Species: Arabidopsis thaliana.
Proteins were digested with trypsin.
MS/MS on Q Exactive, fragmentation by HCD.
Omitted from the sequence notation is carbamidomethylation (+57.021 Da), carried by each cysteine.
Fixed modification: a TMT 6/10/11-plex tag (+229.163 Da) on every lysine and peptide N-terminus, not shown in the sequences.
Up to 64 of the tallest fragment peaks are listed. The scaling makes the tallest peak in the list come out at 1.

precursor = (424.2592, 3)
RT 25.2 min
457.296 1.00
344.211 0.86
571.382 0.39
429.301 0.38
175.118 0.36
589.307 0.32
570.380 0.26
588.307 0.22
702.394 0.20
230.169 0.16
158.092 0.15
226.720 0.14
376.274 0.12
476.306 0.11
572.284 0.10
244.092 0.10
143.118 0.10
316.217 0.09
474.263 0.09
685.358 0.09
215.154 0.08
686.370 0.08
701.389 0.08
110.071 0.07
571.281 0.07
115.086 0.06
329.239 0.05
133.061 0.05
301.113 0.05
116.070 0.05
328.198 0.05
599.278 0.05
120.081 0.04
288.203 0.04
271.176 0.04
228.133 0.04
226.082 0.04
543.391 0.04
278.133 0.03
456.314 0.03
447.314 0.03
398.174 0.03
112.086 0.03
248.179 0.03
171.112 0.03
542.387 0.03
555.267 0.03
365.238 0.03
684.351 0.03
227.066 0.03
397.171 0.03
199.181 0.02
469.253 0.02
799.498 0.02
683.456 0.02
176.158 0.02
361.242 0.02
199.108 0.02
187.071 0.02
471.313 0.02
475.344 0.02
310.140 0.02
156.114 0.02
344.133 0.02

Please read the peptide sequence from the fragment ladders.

The neutral mass is 1269.756 Da for the 3+ precursor at m/z 424.2592.

Reading from the C-terminal end, the y series starts at water plus a proton (19.018):
y1 175.118: +156.100 = R
y2 288.203: +113.085 = L/I
y ion 474.263: +186.060 = possibly W, or A + D, or E + G (order not shown)
y ion 588.307: +114.044 = N
y ion 701.389: +113.082 = L/I
Step from the last y ion to MH+: 569.37 = residues left unassigned

Starting from a proton (1.007), the b series reads from the N-terminus:
b1 344.211: +343.204 = N with the terminal +229.16
b2 457.296: +113.085 = L/I
b3 570.380: +113.084 = L/I
b4 683.456: +113.076 = L/I

The steps fix NLLLN[gap 186.060]LR, where a mass stands for residues that they leave open. Each L may be isoleucine.

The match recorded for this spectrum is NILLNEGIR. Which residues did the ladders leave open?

186.060: EG, 186.064 by calculation
Total: 1269.761 Da calculated, 1269.756 Da from the precursor.

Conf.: 0.99
Peaks accounted for: 175.118: y1, 288.203: y2, 474.263: y4, 588.307: y5, 701.389: y6, 344.211: b1, 457.296: b2, 570.380: b3, 683.456: b4, 158.092: y1-17, 271.176: y2-17, 328.198: y3-17, 571.281: y5-17, 316.217: a1, 429.301: a2, 542.387: a3, 143.118: int GI-28, 171.112: int GI, 187.071: int EG, 226.082: int NE-18, 228.133: int LN, 244.092: int NE, 301.113: int NEG, 112.086: immonium R-17, 230.169: cleaved tag